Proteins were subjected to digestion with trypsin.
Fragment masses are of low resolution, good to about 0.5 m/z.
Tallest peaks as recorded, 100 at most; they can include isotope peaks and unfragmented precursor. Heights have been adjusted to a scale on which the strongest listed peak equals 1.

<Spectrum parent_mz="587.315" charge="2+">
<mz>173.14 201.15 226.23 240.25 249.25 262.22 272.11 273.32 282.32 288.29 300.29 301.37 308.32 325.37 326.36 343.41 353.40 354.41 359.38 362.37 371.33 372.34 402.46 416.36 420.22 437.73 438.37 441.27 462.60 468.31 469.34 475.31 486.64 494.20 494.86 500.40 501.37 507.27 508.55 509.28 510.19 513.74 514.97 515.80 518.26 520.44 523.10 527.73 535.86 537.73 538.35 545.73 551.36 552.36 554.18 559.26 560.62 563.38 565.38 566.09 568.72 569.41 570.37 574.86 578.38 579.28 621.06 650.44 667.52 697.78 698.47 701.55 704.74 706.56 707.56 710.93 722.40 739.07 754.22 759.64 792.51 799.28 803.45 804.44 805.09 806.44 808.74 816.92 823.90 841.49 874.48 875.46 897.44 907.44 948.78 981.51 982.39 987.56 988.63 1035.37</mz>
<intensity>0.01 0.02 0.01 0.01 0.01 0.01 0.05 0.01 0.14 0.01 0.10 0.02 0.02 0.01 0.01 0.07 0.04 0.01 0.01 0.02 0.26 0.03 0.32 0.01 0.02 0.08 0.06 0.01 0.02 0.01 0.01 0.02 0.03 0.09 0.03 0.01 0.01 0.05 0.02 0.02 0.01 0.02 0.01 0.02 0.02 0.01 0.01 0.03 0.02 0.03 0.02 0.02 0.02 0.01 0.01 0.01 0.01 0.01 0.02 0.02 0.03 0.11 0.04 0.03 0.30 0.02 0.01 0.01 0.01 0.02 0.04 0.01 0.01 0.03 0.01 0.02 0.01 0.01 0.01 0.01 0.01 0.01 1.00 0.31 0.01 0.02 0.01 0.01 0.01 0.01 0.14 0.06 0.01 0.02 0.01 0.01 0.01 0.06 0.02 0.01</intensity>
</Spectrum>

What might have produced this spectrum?
#1 VSIAPQASSASR | 0.99

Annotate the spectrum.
[(272.11, "a3"), (282.32, "b3-18"), (300.29, "b3"), (343.41, "a4"), (353.40, "b4-18"), (354.41, "b4-18 13C"), (371.33, "b4"), (372.34, "b4 13C"), (402.46, "y8^2"), (420.22, "y4"), (437.73, "y9^2"), (494.20, "y10^2"), (507.27, "y5"), (706.56, "y7"), (707.56, "y7 13C"), (803.45, "y8"), (804.44, "y8 13C"), (874.48, "y9"), (875.46, "y9 13C"), (987.56, "y10"), (988.63, "y10 13C")]

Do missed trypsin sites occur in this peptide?
No missed sites.